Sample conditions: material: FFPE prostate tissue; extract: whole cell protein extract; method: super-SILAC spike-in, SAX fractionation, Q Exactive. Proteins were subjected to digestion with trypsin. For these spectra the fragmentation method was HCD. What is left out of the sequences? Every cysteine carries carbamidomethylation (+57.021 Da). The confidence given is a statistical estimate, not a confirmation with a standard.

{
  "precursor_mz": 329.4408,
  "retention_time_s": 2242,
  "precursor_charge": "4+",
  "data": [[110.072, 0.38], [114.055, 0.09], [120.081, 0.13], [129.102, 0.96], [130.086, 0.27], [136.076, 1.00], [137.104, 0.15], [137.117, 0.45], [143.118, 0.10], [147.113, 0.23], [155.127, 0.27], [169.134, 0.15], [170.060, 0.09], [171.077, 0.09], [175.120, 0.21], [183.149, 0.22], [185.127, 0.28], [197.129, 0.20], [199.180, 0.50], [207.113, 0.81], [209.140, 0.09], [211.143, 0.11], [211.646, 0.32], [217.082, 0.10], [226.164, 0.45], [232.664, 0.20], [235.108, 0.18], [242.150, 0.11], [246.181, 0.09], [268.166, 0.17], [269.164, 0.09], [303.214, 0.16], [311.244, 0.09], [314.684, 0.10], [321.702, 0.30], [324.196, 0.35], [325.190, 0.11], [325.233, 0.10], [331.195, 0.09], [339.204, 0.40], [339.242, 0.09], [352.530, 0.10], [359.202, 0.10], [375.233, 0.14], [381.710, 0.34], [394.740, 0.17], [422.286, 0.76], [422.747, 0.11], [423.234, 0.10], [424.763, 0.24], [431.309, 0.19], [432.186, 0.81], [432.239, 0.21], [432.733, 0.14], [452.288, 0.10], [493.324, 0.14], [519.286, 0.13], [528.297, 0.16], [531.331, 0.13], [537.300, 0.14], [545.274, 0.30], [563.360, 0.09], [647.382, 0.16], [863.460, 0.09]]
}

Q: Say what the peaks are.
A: 147.113: y1, 303.214: y2, 431.309: y3, 647.382: y5, 324.196: y5²⁺, 381.710: y6²⁺, 863.460: y7, 537.300: y9²⁺, 114.055: b1, 242.150: b2, 339.204: b3, 452.288: b4, 129.102: y1-H2O, 130.086: y1-NH3, 528.297: y9-H2O²⁺, 268.166: b5-H2O²⁺, 339.242: internal KPL

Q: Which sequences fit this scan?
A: [Acetyl]-AKPLTDSEKRK (very strong, 99%)

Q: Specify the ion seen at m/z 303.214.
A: m/z 303.214 represents y2, namely the last 2 residues (RK), charge 1+.